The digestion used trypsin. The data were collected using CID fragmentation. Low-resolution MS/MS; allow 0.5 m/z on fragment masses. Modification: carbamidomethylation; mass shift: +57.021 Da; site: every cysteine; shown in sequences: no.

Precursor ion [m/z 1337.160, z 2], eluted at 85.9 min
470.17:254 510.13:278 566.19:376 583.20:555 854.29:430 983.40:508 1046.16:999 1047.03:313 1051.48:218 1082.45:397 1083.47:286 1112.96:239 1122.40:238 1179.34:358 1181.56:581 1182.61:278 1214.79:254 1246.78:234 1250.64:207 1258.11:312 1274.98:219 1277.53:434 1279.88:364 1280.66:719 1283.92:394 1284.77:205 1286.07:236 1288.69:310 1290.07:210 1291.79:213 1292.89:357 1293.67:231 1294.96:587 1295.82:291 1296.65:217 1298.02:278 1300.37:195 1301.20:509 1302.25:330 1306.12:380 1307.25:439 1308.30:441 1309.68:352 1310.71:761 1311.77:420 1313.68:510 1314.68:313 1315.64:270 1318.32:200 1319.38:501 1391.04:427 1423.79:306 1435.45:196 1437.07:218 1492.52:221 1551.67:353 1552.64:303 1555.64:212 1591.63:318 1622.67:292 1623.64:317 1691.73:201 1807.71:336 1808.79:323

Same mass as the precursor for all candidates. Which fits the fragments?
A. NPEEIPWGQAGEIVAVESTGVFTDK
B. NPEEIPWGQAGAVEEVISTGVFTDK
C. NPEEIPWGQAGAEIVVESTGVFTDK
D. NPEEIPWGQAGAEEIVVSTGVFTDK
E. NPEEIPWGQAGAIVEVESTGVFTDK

NPEEIPWGQAGAEIVVESTGVFTDK (C).

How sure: 0.99
Fragment assignments:
- b4, 470.17
- y4, 510.13
- b5-NH3, 566.19
- b5, 583.20
- y8, 854.29
- y9, 983.40
- y20^2, 1046.16
- b9, 1051.48
- y10, 1082.45
- y10 M+1, 1083.47
- b10, 1122.40
- b11, 1179.34
- y11, 1181.56
- y11 M+1, 1182.61
- b12, 1250.64
- y13, 1423.79
- b14, 1492.52
- y15, 1551.67
- y15 M+1, 1552.64
- b15, 1591.63
- y16, 1622.67
- y16 M+1, 1623.64
- y18, 1807.71
- y18 M+1, 1808.79